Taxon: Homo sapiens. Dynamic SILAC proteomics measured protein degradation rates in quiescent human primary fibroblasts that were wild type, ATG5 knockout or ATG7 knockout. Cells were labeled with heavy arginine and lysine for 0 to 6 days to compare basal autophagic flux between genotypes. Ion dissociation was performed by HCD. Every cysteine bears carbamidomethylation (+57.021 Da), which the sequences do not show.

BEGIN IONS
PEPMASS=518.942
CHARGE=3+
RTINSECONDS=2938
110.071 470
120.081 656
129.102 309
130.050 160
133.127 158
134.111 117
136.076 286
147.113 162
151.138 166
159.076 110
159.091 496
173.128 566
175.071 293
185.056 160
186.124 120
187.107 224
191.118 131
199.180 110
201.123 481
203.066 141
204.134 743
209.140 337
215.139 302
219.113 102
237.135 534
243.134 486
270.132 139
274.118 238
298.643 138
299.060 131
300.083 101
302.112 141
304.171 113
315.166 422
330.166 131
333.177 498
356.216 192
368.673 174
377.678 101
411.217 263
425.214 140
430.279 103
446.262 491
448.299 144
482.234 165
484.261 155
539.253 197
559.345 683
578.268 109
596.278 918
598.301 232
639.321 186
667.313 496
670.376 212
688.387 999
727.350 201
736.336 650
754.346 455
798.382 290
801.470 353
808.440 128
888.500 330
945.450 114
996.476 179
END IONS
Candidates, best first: {"HVSTGGGASLELLEGK": "99%"}
Modified residues: none
Elemental formula: C66H111N19O24
Fragment assignments:
147.113	y1
204.134	y2
333.177	y3
446.262	y4
559.345	y5
688.387	y6
801.470	y7
888.500	y8
237.135	b2
425.214	b4
482.234	b5
539.253	b6
270.132	b6++
596.278	b7
298.643	b7++
667.313	b8
754.346	b9
377.678	b9++
996.476	b11
129.102	y1-H2O
186.124	y2-H2O
187.107	y2-NH3
315.166	y3-H2O
670.376	y6-H2O
578.268	b7-H2O
736.336	b9-H2O
368.673	b9-H2O++
209.140	a2
639.321	a8
159.076	internal-TG
173.128	internal-SL-CO
201.123	internal-SL
215.139	internal-LE-CO
243.134	internal-LE
330.166	internal-SLE
356.216	internal-LEL
110.071	imm H